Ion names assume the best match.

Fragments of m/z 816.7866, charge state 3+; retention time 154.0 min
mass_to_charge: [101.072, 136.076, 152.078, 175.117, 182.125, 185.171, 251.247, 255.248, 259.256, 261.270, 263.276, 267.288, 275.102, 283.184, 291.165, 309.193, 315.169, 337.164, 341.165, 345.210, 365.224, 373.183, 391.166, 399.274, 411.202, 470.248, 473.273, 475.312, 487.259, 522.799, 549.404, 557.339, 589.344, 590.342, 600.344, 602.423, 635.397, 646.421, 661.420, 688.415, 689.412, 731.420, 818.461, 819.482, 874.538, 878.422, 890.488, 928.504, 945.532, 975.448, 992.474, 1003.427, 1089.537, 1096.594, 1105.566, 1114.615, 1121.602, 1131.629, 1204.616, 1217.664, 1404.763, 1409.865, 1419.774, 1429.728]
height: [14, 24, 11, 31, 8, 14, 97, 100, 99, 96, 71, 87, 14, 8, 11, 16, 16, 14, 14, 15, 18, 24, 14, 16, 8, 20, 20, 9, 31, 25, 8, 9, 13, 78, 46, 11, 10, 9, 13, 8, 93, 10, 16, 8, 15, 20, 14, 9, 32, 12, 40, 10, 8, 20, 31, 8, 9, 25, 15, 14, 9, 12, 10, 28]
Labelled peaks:
175.117 y1
487.259 y4
600.344 y5
878.422 y7
992.474 y8
1105.566 y9
1204.616 y10
1404.763 y12
475.312 b2
590.342 b3
689.412 b4
945.532 b6
1131.629 b8
373.183 y3-NH3
975.448 y8-NH3
928.504 b6-NH3
1114.615 b8-NH3
661.420 a4
136.076 imm. Y
Ranking:
- [TMTpro]-GIDVQQVSLVINYDLPTNR | 99%
PTMs: a TMTpro tag on the N-terminus | Monoisotopic mass: 2447.3345 Da | Precursor error: +1.4 ppm | Observed mass: 2447.338 Da | Stretches of unproven order: G1-I2, Y13-D14, P16-N18

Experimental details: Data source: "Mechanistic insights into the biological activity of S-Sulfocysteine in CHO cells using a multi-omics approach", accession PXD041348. Sample: Cricetulus griseus. The protease here was trypsin. Tandem mass spectra were obtained on timsTOF Pro.